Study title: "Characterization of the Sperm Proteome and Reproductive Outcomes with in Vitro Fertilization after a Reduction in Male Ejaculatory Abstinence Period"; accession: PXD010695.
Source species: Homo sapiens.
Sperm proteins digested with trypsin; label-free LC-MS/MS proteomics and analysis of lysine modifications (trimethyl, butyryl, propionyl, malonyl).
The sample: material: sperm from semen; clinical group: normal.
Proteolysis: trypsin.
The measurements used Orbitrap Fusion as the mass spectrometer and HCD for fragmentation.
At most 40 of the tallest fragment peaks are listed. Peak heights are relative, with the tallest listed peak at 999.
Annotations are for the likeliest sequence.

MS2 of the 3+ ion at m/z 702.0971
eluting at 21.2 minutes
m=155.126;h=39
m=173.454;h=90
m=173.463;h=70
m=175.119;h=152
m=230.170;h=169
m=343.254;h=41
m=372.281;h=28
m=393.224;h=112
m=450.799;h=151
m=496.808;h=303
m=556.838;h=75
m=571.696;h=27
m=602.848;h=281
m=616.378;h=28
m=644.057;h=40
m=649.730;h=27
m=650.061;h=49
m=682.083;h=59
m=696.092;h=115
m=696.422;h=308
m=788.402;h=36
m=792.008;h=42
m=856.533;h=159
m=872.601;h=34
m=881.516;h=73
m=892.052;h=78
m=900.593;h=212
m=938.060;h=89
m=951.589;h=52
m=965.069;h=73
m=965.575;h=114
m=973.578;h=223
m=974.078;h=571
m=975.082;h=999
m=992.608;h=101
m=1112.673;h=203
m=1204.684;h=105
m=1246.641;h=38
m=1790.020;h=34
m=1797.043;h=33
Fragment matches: y1 (175.119), intact tag (230.170), b1 (343.254), y3 (393.224), b4(2+) (450.799), y6(2+) (496.808), b6(2+) (556.838), y8(2+) (602.848), precursor-H2O(3+) (696.092), precursor-NH3(3+) (696.422), b8(2+) (792.008), b9(2+) (856.533), a4 (872.601), y11(2+) (881.516), b10(2+) (892.052), b4 (900.593), y6 (992.608), b6 (1112.673), y8 (1204.684)
Rank 1: (tmt)-IK(tmt)AEPDK(tmt)IEAFR
Conf.: 0.99
PTMs: a TMT 6/10/11-plex tag on the N-terminus, a TMT 6/10/11-plex tag on K2 and a TMT 6/10/11-plex tag on K7
Elemental formula: C88[13C]12H165N20[15N]3O25
Theoretical neutral mass: 2103.2661 Da
Precursor mass error: +1.6 ppm
Explained intensity: 50%
Backbone bonds with an ion: 7 of 11
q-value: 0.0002
Source protein: Phosphoglycerate kinase 2 (PGK2, P07205)
Protein's organism: Homo sapiens
Neutral mass: 2103.269 Da
Stretches of unproven order: K2-E4, P5-D6, K7-I8